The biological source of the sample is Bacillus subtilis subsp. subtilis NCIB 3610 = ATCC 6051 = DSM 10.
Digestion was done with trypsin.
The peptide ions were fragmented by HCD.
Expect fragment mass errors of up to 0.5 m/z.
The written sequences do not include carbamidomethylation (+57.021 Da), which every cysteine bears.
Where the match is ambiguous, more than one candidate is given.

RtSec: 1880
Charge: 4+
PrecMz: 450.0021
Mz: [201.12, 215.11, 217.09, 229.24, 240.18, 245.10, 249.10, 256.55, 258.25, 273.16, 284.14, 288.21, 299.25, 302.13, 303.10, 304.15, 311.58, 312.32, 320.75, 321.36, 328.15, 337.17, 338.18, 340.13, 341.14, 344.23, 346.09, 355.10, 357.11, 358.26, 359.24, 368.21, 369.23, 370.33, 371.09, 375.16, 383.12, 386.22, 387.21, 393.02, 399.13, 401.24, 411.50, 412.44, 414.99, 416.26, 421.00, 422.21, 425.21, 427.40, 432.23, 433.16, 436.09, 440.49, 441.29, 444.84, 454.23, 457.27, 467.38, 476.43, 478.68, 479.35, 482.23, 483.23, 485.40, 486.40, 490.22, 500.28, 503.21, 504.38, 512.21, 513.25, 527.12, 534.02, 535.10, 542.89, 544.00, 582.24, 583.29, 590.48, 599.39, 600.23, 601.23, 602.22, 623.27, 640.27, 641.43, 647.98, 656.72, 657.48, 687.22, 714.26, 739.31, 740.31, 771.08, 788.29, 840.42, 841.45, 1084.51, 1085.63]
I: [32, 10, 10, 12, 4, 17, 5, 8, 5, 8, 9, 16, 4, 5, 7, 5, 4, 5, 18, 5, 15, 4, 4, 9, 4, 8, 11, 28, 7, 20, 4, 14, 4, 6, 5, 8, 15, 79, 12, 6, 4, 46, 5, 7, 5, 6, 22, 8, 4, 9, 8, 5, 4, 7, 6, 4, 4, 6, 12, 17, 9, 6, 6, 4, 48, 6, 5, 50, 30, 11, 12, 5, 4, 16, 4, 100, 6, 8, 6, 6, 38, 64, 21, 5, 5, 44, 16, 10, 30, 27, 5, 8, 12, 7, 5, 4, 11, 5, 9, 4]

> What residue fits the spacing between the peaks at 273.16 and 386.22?
They sit 113.06 apart, and that matches leucine or isoleucine (L/I) (residue mass 113.08).

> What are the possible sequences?
KGSIVDIDETVHSIRK
Estimated confidence: secure, 99%

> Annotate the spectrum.
a3	245.10
b3	273.16
y2	303.10
y5^2	320.75
b4-H2O	368.21
b4-H2O 13C	369.23
b4	386.22
b4 13C	387.21
y3	416.26
y8^2	485.40
y4	503.21
y4 13C	504.38
y9^2	542.89
b6-H2O	582.24
y10^2	599.39
b6	600.23
b6 13C	601.23
y5-NH3	623.27
y5	640.27
y5 13C	641.43
b12^2 or y11-H2O^2	647.98
y11^2	656.72
y6	739.31
y6 13C	740.31
y7	840.42
y7 13C	841.45
y9	1084.51
y9 13C	1085.63

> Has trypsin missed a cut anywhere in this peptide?
missed=2; after K1 and R15.

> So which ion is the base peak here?
Identity of m/z 542.89: y9^2 - the last 9 residues (DETVHSIRK), charge 2+.

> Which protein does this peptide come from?
Cell division protein FtsA (ftsA, P28264), residues 44 to 59.

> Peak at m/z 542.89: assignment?
What appears at m/z 542.89 is y9^2, namely the last 9 residues (DETVHSIRK), charge 2+.